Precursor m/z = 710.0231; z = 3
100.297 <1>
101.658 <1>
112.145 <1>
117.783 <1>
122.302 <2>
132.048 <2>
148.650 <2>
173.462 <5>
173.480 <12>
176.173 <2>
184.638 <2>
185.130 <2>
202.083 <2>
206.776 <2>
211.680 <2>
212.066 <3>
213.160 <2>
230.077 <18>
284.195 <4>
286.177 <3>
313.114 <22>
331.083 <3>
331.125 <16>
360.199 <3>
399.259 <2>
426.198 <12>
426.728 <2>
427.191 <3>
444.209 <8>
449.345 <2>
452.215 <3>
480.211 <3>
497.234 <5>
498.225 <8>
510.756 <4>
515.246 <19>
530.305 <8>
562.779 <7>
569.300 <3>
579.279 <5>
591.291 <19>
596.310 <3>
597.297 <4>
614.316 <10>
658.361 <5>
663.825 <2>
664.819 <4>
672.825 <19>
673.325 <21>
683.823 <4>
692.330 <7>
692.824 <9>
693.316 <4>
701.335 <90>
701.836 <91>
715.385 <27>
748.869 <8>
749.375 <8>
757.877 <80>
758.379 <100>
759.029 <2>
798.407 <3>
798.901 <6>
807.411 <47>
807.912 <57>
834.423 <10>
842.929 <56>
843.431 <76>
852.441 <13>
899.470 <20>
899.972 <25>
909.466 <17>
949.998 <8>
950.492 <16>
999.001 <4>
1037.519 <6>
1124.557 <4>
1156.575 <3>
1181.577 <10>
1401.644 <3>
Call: NDTLAVIGYGSQGHGQGLNAR - 99%
Modifications: none
Theoretical neutral mass: 2127.0457 Da
Mass error: +0.8 ppm
Source protein: Ketol-acid reductoisomerase, mitochondrial (ilv5, B6JVI5)
Location: 105-125
Protein's organism: Schizosaccharomyces japonicus
Measured neutral mass: 2127.047 Da
Residues whose order the peaks leave open: N1-D2, G17-L18, N19-R21
Fragment assignments:
* 360.20 = y3
* 530.31 = y5
* 658.36 = y6
* 715.39 = y7
* 852.44 = y8
* 426.73 = y8++
* 909.47 = y9
* 1037.52 = y10
* 1124.56 = y11
* 562.78 = y11++
* 1181.58 = y12
* 591.29 = y12++
* 672.83 = y13++
* 701.34 = y14++
* 757.88 = y15++
* 807.41 = y16++
* 842.93 = y17++
* 899.47 = y18++
* 950.00 = y19++
* 230.08 = b2
* 331.13 = b3
* 444.21 = b4
* 515.25 = b5
* 614.32 = b6
* 510.76 = y10-NH3++
* 663.83 = y13-H2O++
* 692.33 = y14-H2O++
* 692.82 = y14-NH3++
* 748.87 = y15-H2O++
* 798.41 = y16-H2O++
* 798.90 = y16-NH3++
* 834.42 = y17-NH3++
* 999.00 = y20-NH3++
* 212.07 = b2-H2O
* 313.11 = b3-H2O
* 426.20 = b4-H2O
* 497.23 = b5-H2O
* 498.23 = b5-NH3
* 596.31 = b6-H2O
* 202.08 = a2
* 185.13 = internal-LA
* 213.16 = internal-VI
* 284.20 = internal-LAV
* 286.18 = internal-TLA
* 673.33 = y13++ iso1
* 701.84 = y14++ iso1
* 749.38 = y15-H2O++ iso1
* 758.38 = y15++ iso1
* 807.91 = y16++ iso1
* 843.43 = y17++ iso1
* 899.97 = y18++ iso1
* 950.49 = y19++ iso1

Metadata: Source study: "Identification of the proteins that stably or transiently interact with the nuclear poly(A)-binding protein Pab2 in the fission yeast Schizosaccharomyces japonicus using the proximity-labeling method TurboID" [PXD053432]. The sample under study is from Schizosaccharomyces japonicus. Recorded for this sample: material: vegetative cells; genotype: Pab2-TurboID fusion; treatment: bait: Pab2-TurboID proximity labeling; extract: streptavidin enrichment of biotinylated proteins. Protein cleavage by trypsin. Instrument and fragmentation method: Orbitrap Fusion, HCD.